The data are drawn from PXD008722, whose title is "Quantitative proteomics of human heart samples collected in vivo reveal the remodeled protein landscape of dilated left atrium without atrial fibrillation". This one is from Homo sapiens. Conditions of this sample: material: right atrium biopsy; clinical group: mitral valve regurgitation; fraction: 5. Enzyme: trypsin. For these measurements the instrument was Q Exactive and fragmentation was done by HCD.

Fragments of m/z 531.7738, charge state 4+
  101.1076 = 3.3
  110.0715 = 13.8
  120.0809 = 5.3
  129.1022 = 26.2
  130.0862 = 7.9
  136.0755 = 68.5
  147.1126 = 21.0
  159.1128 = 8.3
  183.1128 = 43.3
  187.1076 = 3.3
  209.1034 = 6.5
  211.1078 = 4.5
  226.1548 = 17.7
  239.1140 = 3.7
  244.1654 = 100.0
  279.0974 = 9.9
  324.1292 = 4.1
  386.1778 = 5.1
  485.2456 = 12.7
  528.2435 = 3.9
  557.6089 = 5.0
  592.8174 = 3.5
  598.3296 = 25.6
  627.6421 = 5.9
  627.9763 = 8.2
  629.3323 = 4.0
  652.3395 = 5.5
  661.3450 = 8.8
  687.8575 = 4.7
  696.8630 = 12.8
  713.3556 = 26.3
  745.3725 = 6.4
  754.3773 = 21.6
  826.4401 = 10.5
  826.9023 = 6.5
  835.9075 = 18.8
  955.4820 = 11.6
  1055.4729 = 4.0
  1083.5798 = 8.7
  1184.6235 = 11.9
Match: [Gln->pyro-Glu]-QVYDAHTKEIDLVNRDPK [90%]
Formula: C93H146N26O31
Theoretical neutral mass: 2123.0647 Da
Precursor error: +0.6 ppm
Backbone bonds with an ion: 5 of 17
Protein match: Caveolin-1 (CAV1, Q03135)
Protein's organism: Homo sapiens
Precursor neutral mass: 2123.066 Da
Stretches of unproven order: Q1-V2, Y3-E9, I10-V13, N14-D16
Annotation: 147.1126 is y1, 244.1654 is y2, 629.3323 is y5, 211.1078 is b2, 1055.4729 is b9, 528.2435 is b9++, 627.6421 is b16+++, 129.1022 is y1-H2O, 130.0862 is y1-NH3, 226.1548 is y2-H2O, 183.1128 is a2, 209.1034 is AH internal, 239.1140 is HT internal, 279.0974 is YD internal, 324.1292 is DAH internal, 386.1778 is NRD internal, 485.2456 is VNRD internal, 101.1076 is Imm-K, 110.0715 is Imm-H, 136.0755 is Imm-Y, 627.9763 is b16+++ 13C